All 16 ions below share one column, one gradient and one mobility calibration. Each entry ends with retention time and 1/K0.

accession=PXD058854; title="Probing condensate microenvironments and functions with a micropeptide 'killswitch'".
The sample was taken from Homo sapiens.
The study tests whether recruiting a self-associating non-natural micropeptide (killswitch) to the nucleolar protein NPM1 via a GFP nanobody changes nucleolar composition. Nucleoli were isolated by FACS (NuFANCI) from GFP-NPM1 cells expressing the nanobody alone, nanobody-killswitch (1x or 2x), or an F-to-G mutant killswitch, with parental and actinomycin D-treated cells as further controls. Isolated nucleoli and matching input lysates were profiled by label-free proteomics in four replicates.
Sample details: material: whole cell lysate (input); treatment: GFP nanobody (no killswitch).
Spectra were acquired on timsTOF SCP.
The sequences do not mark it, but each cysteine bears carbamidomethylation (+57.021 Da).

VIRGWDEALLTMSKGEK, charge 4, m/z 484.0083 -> 1/K0 0.798, RT 39.3 min
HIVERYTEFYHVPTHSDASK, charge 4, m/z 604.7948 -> 1/K0 0.858, RT 25.2 min
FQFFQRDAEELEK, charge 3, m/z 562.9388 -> 1/K0 0.813, RT 36.2 min
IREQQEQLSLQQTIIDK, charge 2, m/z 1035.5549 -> 1/K0 1.211, RT 33.1 min
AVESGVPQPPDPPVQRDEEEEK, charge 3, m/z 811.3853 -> 1/K0 0.931, RT 25.7 min
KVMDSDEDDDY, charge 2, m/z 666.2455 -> 1/K0 0.928, RT 15.7 min
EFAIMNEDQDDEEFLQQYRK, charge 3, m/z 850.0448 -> 1/K0 1.020, RT 41.9 min
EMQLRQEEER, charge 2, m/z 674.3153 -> 1/K0 0.956, RT 13.7 min
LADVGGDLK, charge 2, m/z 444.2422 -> 1/K0 0.787, RT 20.6 min
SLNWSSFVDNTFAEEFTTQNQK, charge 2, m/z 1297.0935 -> 1/K0 1.326, RT 58.7 min
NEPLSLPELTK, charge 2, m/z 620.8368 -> 1/K0 0.919, RT 39.7 min
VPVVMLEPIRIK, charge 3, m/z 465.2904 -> 1/K0 0.763, RT 43.7 min
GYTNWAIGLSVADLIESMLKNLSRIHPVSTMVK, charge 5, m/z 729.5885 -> 1/K0 0.997, RT 64.5 min
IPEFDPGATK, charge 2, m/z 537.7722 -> 1/K0 0.854, RT 27.7 min
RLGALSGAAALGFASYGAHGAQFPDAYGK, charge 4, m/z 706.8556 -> 1/K0 0.975, RT 43.7 min
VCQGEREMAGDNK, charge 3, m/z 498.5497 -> 1/K0 0.777, RT 11.1 min